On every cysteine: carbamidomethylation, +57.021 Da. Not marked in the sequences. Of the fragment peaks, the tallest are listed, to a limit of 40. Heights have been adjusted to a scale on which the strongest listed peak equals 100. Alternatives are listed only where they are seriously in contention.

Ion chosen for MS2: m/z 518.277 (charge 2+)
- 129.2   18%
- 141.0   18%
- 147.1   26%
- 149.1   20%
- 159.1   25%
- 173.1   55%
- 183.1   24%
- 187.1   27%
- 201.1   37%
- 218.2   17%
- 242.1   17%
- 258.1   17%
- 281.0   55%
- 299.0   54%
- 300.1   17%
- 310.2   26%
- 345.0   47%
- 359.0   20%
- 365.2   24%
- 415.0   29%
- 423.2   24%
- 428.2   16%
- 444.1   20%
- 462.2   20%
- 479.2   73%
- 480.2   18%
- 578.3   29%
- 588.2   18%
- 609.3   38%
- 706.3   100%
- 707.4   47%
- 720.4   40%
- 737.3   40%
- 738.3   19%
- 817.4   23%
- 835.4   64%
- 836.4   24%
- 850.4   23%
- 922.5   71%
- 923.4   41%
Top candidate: LSEGAVNFAK
Confidence in the match: near certain
Mods: none | Molecular formula: C46H74N12O15 | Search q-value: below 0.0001 | Protein match: Glycosyltransferase-like (Tery_0631, Q118K1) | Species: Trichodesmium erythraeum | Neutral mass: 1034.539 Da | Residues the ladder does not order: G4-A5
Peak labels:
706.3: y7
479.2: y4
922.5: y9
835.4: y8
173.1: a2
707.4: y7 iso1
923.4: y9 iso1
201.1: b2
578.3: y5
147.1: y1
836.4: y8 iso1
183.1: b2-H2O
365.2: y3
817.4: y8-H2O
462.2: y4-NH3 or y9^2
480.2: y4 iso1
129.2: y1-H2O
218.2: y2

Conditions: The sample was obtained from Trichodesmium erythraeum IMS101. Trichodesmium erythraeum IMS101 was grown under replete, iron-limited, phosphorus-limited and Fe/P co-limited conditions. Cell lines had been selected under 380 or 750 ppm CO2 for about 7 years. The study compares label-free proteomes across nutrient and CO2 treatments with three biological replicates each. Sample details: strain: IMS101. Proteins were cut into peptides with trypsin. The mass spectrometer used for acquisition was Orbitrap Fusion. Fragments were measured at unit resolution, so match them within 0.5 m/z.